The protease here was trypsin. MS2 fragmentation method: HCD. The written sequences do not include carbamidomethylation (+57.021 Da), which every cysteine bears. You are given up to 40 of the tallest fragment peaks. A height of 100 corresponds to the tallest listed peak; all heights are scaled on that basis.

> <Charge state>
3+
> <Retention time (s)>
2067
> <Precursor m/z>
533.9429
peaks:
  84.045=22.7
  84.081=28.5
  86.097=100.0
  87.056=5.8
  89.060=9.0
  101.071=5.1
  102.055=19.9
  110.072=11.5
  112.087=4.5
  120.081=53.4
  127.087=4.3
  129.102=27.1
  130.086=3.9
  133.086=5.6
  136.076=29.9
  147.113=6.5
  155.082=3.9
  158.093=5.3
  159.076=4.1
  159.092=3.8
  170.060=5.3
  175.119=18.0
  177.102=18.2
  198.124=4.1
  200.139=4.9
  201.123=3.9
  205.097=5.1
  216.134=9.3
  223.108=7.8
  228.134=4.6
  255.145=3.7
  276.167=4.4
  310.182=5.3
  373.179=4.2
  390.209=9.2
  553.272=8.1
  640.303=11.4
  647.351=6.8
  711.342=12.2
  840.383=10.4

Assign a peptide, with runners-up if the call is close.
GFSKNILEASYNTR (confidence 0.99)

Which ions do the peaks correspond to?
84.045 = imm(E-H2O) | 84.081 = imm(K-NH3) | 86.097 = imm(L/I) | 87.056 = imm(N) | 102.055 = imm(E) | 112.087 = imm(R-NH3) | 120.081 = imm(F) | 136.076 = imm(Y) | 158.093 = y(1)-NH3 | 159.076 = int AS | 175.119 = y(1) | 177.102 = a(2) | 198.124 = int SK-H2O | 200.139 = int NI-CO | 205.097 = b(2) | 216.134 = int SK | 228.134 = int NI | 276.167 = y(2) | 373.179 = y(3)-NH3 | 390.209 = y(3) | 553.272 = y(4) | 640.303 = y(5) | 647.351 = b(6) | 711.342 = y(6) | 840.383 = y(7)

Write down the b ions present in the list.
b2 and b6.

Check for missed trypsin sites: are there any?
Cleavage was missed after K4, for a total of 1.

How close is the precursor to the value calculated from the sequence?
The deviation from the calculated m/z of 533.9424 is +1.0 ppm.

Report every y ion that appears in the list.
y1, y2, y3, y4, y5, y6 and y7.